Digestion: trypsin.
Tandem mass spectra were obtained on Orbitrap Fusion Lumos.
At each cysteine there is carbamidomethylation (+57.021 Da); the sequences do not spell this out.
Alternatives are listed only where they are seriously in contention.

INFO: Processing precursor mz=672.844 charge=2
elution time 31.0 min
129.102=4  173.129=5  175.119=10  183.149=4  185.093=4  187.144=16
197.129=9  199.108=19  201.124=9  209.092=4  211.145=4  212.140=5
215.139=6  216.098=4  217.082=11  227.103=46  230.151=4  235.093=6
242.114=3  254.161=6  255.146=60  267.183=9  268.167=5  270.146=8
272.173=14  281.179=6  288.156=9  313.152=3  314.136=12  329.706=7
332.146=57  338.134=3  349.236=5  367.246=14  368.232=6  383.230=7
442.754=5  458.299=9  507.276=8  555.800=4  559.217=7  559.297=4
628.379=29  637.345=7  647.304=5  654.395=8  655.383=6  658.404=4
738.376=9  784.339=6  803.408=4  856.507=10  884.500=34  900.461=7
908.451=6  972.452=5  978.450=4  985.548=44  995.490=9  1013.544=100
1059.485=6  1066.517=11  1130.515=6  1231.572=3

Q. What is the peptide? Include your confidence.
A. LPRPPPPEEPES - near certain, 99%

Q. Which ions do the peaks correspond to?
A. a2 = 183.15, b2 = 211.15, y2-H2O = 217.08, y2 = 235.09, y3-H2O = 314.14, b6 2+ = 329.71, y3 = 332.15, b3-H2O = 349.24, b3 = 367.25, b8 2+ = 442.75, b9 2+ = 507.28, b10 2+ = 555.80, int(PPPPEE) = 647.30, b6 = 658.40, y7 = 784.34, a8 = 856.51, b8 = 884.50, y9 = 978.45, a9 = 985.55, b9 = 1013.54

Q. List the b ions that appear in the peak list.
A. b2, b3, b6, b8, b9 and b10.

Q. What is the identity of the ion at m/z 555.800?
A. That peak, m/z 555.800, is b10 2+: the first 10 residues (LPRPPPPEEP), charge 2+.

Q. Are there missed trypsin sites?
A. There are none.

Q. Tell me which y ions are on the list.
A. y2, y3, y7 and y9.